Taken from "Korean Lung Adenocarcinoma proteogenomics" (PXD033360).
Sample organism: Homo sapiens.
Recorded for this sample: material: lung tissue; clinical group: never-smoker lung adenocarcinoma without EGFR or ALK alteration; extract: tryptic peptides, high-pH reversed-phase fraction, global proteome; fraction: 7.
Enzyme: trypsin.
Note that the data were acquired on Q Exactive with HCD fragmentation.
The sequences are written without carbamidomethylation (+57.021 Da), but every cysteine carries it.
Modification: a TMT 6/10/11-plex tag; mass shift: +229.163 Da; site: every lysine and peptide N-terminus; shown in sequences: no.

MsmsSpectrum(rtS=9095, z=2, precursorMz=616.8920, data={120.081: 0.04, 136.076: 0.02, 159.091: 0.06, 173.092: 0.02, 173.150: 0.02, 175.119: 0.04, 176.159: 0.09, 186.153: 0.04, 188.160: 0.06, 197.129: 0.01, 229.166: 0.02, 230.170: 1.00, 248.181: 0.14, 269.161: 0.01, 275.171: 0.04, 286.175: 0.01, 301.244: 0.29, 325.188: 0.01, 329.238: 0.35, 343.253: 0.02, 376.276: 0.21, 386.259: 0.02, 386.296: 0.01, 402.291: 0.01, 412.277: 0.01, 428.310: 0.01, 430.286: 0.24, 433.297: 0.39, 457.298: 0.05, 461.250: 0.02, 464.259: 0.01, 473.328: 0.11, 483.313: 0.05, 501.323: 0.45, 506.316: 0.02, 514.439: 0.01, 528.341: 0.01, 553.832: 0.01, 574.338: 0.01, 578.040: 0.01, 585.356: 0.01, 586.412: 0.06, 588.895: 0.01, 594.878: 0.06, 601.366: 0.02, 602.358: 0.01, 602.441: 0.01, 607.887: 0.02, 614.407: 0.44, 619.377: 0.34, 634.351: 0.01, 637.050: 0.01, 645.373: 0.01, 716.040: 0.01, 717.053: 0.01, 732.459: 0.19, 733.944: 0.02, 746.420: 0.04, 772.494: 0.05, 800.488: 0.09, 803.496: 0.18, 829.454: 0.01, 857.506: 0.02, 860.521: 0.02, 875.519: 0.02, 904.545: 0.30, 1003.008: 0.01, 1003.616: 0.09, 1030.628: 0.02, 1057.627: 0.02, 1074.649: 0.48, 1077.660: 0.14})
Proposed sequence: VTALWGK [confident]
Theoretical neutral mass: 1231.7694 Da
Matched intensity: 73%
Protein match: Hemoglobin subunit beta (HBB, P68871)
Location: 12-18
Species: Homo sapiens
Neutral mass: 1231.769 Da
Cleavage: one end was not made by the enzyme
Residues whose order the peaks leave open: none
Explained peaks: 376.276 [y1] | 433.297 [y2] | 619.377 [y3] | 732.459 [y4] | 803.496 [y5] | 904.545 [y6] | 329.238 [b1] | 430.286 [b2] | 501.323 [b3] | 614.407 [b4] | 800.488 [b5] | 857.506 [b6] | 601.366 [y3-H2O] | 412.277 [b2-H2O] | 483.313 [b3-H2O] | 301.244 [a1] | 402.291 [a2] | 473.328 [a3] | 586.412 [a4] | 772.494 [a5] | 607.887 [precursor-H2O(2+)] | 173.092 [TA internal] | 286.175 [TAL internal] | 159.091 [immonium W] | 230.170 [cleaved tag]